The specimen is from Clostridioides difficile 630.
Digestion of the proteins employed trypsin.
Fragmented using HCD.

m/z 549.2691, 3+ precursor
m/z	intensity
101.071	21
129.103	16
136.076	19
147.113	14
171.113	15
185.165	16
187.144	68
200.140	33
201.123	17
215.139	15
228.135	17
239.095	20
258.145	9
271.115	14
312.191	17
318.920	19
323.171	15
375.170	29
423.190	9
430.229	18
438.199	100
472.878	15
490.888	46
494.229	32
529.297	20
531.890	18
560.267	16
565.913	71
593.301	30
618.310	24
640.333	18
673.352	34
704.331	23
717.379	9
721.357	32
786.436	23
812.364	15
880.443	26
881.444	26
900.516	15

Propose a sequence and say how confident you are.
NIM(+15.99)PPQDIQVAM(+15.99)EK (prob. 99%)

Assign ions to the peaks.
m/z 438.20: int. PPQD
m/z 200.14: a2
m/z 494.23: y4
m/z 721.36: y6
m/z 593.30: y5
m/z 375.17: b3
m/z 704.33: y6-NH3
m/z 101.07: imm(Q)
m/z 529.30: y5-CH4SO
m/z 430.23: y4-CH4SO
m/z 228.14: b2
m/z 129.10: y1-H2O
m/z 323.17: int. PPQ
m/z 812.36: b7
m/z 147.11: y1
m/z 423.19: y3
m/z 258.15: y2-H2O

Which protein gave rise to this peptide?
Band 7 domain-containing protein (CD630_08810, Q18A72), residues 164 to 177.